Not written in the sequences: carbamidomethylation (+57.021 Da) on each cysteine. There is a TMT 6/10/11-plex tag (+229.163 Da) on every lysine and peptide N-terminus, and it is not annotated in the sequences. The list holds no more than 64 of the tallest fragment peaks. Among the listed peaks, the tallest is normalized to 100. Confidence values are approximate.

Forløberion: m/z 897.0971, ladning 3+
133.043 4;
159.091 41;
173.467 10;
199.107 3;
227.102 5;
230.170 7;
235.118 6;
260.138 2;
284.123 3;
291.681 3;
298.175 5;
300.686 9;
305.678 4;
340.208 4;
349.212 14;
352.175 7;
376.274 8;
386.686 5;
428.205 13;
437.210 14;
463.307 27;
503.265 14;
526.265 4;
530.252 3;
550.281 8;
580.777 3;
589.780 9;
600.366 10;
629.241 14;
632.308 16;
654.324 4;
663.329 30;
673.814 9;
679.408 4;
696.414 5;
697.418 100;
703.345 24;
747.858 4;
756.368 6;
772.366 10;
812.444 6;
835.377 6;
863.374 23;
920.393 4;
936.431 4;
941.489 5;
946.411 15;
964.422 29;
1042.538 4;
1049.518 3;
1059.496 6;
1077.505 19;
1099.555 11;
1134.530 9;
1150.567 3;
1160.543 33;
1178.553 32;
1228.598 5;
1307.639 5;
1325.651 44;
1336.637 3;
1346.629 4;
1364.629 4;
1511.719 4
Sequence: SADEACTLTWPEGTEDPHSK (99%)
PTMs: only the fixed ones | Error: -1.8 ppm | Cleavages seen: 17 of 19 | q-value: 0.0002 | Species: Chaetomium thermophilum | Residues whose order the peaks leave open: S1-D3
What each peak is: y1 376.274, y2 463.307, y3 600.366, y3^2+ 300.686, y4 697.418, y4^2+ 349.212, y5 812.444, y6 941.489, y7 1042.538, y8 1099.555, y8^2+ 550.281, y9 1228.598, y10 1325.651, y10^2+ 663.329, y11 1511.719, y11^2+ 756.368, b3 503.265, b4 632.308, b5 703.345, b6 863.374, b7 964.422, b8 1077.505, b9 1178.553, b10 1364.629, y3-H2O^2+ 291.681, y4-H2O 679.408, y4-H2O^2+ 340.208, y10-H2O 1307.639, y10-H2O^2+ 654.324, y11-NH3^2+ 747.858, b7-H2O 946.411, b8-H2O 1059.496, b9-H2O 1160.543, b10-H2O 1346.629, a6 835.377, a7 936.431, a10 1336.637, PE-CO internal 199.107, PE internal 227.102, PH internal 235.118, PEG internal 284.123, PEGTED internal 629.241, Imm-C(cam) 133.043, Imm-W 159.091, intact tag 230.170

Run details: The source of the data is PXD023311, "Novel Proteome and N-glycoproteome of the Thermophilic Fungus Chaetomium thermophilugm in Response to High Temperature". Species: Thermochaetoides thermophila. Sample conditions: strain: CGMCC 3.17990; material: mycelium; medium: CCM medium; time: 3 days growth; temperature: 30, 50 and 55 °C mixed in one TMT set; fraction: 3. Cleavage enzyme: trypsin. Peptides were fragmented with HCD and the spectra were recorded on Q Exactive Plus.